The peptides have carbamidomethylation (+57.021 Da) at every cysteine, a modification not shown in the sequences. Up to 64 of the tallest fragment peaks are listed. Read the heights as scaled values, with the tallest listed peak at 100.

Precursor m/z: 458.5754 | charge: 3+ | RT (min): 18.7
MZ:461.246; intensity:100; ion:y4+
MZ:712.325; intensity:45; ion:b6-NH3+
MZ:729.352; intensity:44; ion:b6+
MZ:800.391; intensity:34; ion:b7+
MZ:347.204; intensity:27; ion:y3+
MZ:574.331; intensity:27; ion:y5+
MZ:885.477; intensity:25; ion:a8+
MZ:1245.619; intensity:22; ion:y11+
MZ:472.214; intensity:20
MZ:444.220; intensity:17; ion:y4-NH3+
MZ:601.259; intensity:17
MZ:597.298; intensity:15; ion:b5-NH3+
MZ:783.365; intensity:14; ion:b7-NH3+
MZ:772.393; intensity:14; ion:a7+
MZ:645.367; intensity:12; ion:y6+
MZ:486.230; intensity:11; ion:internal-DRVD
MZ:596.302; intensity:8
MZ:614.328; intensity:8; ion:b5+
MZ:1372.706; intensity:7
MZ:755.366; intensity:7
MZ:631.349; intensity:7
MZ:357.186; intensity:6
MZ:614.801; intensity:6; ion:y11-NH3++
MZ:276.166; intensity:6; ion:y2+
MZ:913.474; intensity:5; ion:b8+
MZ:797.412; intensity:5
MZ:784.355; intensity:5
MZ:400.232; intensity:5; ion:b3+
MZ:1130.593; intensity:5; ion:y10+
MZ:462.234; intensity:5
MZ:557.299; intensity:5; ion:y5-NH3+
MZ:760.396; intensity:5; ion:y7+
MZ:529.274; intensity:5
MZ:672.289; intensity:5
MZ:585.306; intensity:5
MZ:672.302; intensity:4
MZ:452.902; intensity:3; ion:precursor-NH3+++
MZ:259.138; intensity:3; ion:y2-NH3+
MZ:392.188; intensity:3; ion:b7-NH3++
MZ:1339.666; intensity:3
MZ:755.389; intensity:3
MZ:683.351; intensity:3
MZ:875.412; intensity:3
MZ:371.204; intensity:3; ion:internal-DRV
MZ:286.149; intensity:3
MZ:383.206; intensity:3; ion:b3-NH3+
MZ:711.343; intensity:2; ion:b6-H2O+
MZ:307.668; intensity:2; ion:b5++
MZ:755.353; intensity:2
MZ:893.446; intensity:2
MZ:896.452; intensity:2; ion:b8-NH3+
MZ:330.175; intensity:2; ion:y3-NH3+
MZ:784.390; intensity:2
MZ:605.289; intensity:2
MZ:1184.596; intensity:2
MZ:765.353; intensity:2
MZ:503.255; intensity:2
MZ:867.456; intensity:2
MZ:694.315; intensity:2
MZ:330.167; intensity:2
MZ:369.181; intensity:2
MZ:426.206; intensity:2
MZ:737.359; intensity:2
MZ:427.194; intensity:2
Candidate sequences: {"KDRVDDALNATR": 0.99}
Mods: none
Elemental formula: C55H96N20O21
Share of listed intensity explained: 76%
Bond coverage: 9 of 11
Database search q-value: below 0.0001
Source protein: Chaperonin GroEL (groEL, B8H163)
Protein positions: 393-404
Species: Caulobacter vibrioides
Precursor neutral mass: 1372.704 Da

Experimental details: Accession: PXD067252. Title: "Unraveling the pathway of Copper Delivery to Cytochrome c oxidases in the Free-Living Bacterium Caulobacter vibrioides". The sample derives from Caulobacter vibrioides NA1000. Experimental condition: strain: NA1000; material: whole cells. Digestion protease: trypsin. The data come from timsTOF Pro.